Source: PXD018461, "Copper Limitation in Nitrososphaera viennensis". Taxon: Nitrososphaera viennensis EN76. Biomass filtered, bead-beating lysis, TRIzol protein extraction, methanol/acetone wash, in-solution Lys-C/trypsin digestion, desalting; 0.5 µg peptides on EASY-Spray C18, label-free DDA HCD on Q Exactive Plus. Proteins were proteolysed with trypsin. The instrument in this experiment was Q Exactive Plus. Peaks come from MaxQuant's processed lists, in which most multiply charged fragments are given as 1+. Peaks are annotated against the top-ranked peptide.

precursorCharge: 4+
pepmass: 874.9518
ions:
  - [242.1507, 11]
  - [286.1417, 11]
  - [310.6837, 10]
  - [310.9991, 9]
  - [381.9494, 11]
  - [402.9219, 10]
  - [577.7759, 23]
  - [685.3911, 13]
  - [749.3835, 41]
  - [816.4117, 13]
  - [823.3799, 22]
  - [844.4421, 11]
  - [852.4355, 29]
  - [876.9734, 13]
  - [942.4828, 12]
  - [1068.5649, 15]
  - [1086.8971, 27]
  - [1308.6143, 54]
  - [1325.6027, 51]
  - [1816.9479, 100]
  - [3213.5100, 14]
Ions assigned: 749.3835 is y7; 852.4355 is y17^2; 1816.9479 is y18; 242.1507 is b3; 1068.5649 is b33^3; 685.3911 is y7-64; 286.1417 is internal PTS
ID: AGIPTSLAMHDMGLATIIGPVDKDASGKPLSASM[Oxidation]K
Estimated confidence: 60%